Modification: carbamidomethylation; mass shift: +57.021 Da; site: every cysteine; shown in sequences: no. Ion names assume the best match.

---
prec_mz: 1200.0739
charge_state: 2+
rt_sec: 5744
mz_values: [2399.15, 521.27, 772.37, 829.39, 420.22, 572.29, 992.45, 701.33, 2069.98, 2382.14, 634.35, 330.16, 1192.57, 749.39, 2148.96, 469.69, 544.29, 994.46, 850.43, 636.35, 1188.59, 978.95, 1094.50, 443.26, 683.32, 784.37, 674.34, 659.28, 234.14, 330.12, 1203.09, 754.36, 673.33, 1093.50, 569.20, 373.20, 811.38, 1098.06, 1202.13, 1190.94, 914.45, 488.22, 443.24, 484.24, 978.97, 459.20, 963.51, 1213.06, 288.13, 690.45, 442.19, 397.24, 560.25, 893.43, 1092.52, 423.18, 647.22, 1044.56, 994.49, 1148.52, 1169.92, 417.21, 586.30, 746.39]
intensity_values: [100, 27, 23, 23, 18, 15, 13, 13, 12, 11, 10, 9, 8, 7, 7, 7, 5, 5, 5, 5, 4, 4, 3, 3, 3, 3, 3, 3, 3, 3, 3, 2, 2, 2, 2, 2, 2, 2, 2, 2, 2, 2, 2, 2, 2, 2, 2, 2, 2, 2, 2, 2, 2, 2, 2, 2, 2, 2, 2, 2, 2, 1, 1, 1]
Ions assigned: {"234.14": "y2", "420.22": "y3", "521.27": "y4", "634.35": "y5", "749.39": "y6", "850.43": "y7", "963.51": "y8", "914.45": "y16^2", "978.95": "y17^2", "2069.98": "y18", "330.16": "b3", "443.26": "b4", "572.29": "b5", "701.33": "b6", "772.37": "b7", "829.39": "b8", "992.45": "b9", "1093.50": "b10", "683.32": "b6-H2O", "754.36": "b7-H2O", "811.38": "b8-H2O", "1188.59": "b11-H2O", "673.33": "a6", "2399.15": "p"}
Plausible peptides:
* TDILEEAGYTLDDLTDITWSK	weak
* TDILEEAGYTIDDLTDITWSK	weak
Precursor neutral mass: 2398.133 Da

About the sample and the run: Digestion was done with trypsin.